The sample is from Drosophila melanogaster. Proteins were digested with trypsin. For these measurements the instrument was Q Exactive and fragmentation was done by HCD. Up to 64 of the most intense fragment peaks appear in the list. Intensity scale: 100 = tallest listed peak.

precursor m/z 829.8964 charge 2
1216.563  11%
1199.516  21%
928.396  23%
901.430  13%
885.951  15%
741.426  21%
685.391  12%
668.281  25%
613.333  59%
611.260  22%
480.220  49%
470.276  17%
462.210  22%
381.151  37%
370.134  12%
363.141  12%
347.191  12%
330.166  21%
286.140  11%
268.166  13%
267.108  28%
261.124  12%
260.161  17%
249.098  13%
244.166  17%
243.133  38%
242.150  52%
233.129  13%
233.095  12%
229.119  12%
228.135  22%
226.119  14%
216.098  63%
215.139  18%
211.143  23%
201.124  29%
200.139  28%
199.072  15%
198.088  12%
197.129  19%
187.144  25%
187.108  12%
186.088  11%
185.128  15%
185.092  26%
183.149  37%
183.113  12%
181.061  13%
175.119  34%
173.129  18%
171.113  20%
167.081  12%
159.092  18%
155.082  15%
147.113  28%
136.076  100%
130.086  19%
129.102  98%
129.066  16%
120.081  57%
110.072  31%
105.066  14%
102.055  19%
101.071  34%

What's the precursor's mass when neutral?
Computed: 1657.778 Da. Method: (m/z − 1.00728) × 2.

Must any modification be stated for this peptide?
No, none.

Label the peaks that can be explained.
y2 (260.161) | y3 (347.191) | b2 (267.108) | b3 (381.151) | b4 (480.220) | b5 (611.260) | b6 (668.281) | b8 (928.396) | b11 (1199.516) | y2-H2O (242.150) | y2-NH3 (243.133) | y3-NH3 (330.166) | b2-H2O (249.098) | b3-H2O (363.141) | b4-H2O (462.210) | a1 (102.055) | internal DGL (286.140) | imm. Q (101.071) | imm. H (110.072) | imm. Y (136.076)

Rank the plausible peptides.
EHNVMGPYVDGLSQL - 99%

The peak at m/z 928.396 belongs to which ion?
m/z 928.396, ion b8, the first 8 residues (EHNVMGPY), charge 1+.

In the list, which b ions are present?
b2, b3, b4, b5, b6, b8 and b11.

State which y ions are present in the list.
y2 and y3.

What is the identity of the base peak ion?
m/z 136.076 is identified as imm. Y, representing the immonium ion of tyrosine.